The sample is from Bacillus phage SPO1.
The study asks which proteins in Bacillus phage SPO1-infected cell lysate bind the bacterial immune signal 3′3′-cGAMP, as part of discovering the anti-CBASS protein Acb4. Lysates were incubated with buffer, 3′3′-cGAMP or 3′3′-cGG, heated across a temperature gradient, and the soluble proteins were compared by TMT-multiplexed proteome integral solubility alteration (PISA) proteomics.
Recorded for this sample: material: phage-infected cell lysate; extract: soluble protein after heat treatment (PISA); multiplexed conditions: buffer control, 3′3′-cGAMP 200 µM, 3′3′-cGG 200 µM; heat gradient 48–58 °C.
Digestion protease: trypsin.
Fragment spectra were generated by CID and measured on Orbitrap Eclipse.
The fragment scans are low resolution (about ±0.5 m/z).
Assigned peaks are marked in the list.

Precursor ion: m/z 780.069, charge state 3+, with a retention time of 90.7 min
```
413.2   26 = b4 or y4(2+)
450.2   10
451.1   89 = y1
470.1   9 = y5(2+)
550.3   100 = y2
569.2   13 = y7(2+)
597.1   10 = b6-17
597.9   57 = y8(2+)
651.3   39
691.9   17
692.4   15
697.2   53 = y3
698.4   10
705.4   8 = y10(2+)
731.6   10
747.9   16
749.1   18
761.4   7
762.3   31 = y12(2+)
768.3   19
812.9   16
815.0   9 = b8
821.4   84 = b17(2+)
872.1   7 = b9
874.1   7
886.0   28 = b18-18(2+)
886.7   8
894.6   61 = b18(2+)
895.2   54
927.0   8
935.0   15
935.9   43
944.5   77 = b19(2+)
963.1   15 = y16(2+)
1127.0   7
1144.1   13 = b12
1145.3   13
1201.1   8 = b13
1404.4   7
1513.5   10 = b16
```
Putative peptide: LEGLSNNSGGSQGPTNQFVK[TMTpro]
Probability correct: 0.99
Chemical formula: C93[13C]7H161N27[15N]2O35
Calculated mass: 2337.1885 Da
Backbone bonds with an ion: 11 of 19
Source protein: Gp32.4 (32.4, B6V2K1)
Location: 12-31
Protein's organism: Bacillus phage
Observed mass: 2337.185 Da
Order not shown by the fragments: L1-L4, S5-S8, S11-Q12, P14-T15